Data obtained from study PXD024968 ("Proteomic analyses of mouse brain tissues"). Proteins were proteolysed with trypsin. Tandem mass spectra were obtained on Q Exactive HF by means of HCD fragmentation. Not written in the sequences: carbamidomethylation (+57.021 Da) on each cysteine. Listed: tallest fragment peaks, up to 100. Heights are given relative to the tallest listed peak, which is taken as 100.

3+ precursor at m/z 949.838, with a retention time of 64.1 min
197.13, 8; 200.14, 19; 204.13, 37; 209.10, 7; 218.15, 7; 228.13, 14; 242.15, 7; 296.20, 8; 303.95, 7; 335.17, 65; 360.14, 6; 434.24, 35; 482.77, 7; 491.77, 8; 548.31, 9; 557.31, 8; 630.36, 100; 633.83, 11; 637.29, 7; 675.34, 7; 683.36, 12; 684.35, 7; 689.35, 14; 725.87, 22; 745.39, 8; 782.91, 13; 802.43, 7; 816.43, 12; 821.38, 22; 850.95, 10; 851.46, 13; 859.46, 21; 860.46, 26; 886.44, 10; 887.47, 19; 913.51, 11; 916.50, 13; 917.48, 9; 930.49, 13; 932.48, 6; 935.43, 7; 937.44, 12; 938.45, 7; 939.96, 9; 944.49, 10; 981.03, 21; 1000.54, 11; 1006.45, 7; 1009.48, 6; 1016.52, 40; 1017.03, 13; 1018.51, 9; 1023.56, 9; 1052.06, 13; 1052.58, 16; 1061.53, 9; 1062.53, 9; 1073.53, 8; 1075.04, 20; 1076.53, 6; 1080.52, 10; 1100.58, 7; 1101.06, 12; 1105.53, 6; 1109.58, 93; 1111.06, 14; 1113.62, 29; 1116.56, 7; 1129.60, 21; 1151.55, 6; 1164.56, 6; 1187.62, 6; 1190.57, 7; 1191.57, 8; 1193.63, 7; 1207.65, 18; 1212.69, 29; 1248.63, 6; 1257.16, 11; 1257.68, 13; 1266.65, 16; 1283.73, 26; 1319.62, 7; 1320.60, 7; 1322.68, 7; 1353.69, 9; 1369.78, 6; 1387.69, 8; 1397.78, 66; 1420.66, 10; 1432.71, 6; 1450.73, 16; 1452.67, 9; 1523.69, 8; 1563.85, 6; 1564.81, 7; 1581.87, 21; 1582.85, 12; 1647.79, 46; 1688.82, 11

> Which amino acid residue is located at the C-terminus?
Lysine (K).

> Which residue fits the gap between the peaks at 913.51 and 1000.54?
The gap equals 87.03 and corresponds to serine (S), which has a residue mass of 87.03.

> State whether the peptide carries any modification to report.
No reportable modification.

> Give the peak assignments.
204.13 y2 +GK, 335.17 y3 +M, 434.24 y4 +V, 630.36 y6 +PV, 745.39 y7 +D, 816.43 y8 +A, 887.47 y9 +A, 1016.52 y10 +E, 1129.60 y11 +L, 1266.65 y12 +H, 633.83 y12^2+, 1353.69 y13 +S, 1450.73 y14 +P, 725.87 y14^2+, 913.51 b8, 1000.54 b9 +S, 1113.62 b10 +L, 557.31 b10^2+, 1212.69 b11 +V, 1283.73 b12 +A, 1397.78 b13 +N, 1581.87 b15 +PS, 916.50 b17^2+ +HL, 981.03 b18^2+ +E, 1052.06 b20^2+ +AA, 1109.58 b21^2+ +D, 1207.65 b23^2+ +PV, 1257.16 b24^2+ +V, 1322.68 b25^2+ +M, 1248.63 y12-18, 1432.71 y14-18, 1257.68 y24-18^2+, 491.77 b9-18^2+, 548.31 b10-18^2+, 1563.85 b15-18, 850.95 b16-18^2+, 851.46 b16-17^2+, 1100.58 b21-18^2+, 1101.06 b21-17^2+, 1369.78 a13, 197.13 internal PV, 200.14 internal NI-28, 228.13 internal NI, 296.20 internal PVV

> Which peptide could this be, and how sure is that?
VTDRNITLSLVANPSHLEAADPVVMGK
Confidence in the match: 0.99

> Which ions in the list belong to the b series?
b8, b9, b10, b11, b12, b13, b15, b17, b18, b20, b21, b23, b24 and b25.

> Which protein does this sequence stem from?
2-oxoglutarate dehydrogenase complex component E1 (Ogdh, Q60597), residues 361 to 387.